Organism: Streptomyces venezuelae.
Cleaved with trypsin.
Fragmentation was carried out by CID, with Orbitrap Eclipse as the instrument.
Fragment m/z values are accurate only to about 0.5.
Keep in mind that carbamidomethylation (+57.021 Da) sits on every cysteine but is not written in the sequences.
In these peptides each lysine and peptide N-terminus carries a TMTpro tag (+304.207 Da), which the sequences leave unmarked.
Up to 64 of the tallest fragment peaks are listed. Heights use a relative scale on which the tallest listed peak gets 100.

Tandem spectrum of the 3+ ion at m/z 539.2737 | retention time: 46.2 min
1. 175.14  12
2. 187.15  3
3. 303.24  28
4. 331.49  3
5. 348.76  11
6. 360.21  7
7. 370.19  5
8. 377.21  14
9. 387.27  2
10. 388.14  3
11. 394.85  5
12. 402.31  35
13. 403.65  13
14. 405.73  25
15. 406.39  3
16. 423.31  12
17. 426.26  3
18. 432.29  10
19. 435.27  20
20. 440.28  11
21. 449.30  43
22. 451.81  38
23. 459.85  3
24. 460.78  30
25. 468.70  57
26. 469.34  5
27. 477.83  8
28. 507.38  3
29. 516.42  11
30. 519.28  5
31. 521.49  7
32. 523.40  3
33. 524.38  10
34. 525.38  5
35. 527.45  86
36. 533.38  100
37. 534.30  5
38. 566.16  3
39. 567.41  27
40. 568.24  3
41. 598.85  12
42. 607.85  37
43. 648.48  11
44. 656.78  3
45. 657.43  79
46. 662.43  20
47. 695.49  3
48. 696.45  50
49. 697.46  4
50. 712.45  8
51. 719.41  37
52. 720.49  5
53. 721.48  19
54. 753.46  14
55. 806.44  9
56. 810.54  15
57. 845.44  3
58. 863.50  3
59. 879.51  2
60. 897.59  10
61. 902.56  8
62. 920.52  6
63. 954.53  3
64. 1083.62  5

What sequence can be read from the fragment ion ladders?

The uncharged mass of the precursor at m/z 539.2737 (3+) is 1614.799 Da.

y ladder (C-terminus first), start = water + proton (19.018):
y1 175.14: +156.12 = R
y2 303.24: +128.10 = Q
y3 402.31: +99.07 = V
y4 533.38: +131.07 = M
y5 662.43: +129.05 = E
y6 719.41: +56.98 = G
y7 806.44: +87.03 = S
y8 863.50: +57.06 = G
y9 920.52: +57.02 = G
Interval from the last y ion to the full peptide (MH+): 695.29 = a gap, left open

b series | from N-terminus | start H+ (1.007):
b2 567.41: +566.40 = a gap (could be D + F, or D + M(+15.99), or M + M, or V + Y, after taking off the terminal +304.21, in either order)
b3 696.45: +129.04 = E
b4 753.46: +57.01 = G
b5 810.54: +57.08 = G
b6 897.59: +87.05 = S
b7 954.53: +56.94 = G
b8 1083.62: +129.09 = E

Result: [566.40 Da]EGGSGEMVQR, incomplete where a mass is shown.

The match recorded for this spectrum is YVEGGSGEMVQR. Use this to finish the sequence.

[TMTpro]-YV weighs 566.339, for the gap of 566.40.
The peptide's calculated mass is 1614.800 Da.

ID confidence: very high
Labelled peaks: 533.38 (y4+) | 657.43 (b10++) | 468.70 (b7-H2O++) | 696.45 (b3+) | 449.30 (b6++) | 451.81 (y9-H2O++) | 607.85 (b9++) | 719.41 (y6+) | 402.31 (y3+) | 460.78 (y9++) | 303.24 (y2+) | 567.41 (b2+) | 662.43 (y5+) | 721.48 (b11++) | 810.54 (b5+) | 753.46 (b4+) | 403.65 (y7++) | 598.85 (b9-H2O++) | 175.14 (y1+) | 423.31 (y8-H2O++) | 648.48 (b10-H2O++) | 348.76 (b3++) | 516.42 (y10-H2O++ or y4-NH3+) | 440.28 (a1+ or b6-H2O++) | 897.59 (b6+) | 432.29 (y8++) | 806.44 (y7+) | 712.45 (b11-H2O++) | 477.83 (b7++) | 360.21 (y6++) | 920.52 (y9+) | 534.30 (y4+ isotope) | 1083.62 (b8+) | 394.85 (y7-H2O++) | 720.49 (y6+ isotope) | 697.46 (b3+ isotope) | 863.50 (y8+) | 568.24 (b2+ isotope) | 954.53 (b7+) | 845.44 (y8-H2O+) | 879.51 (b6-H2O+)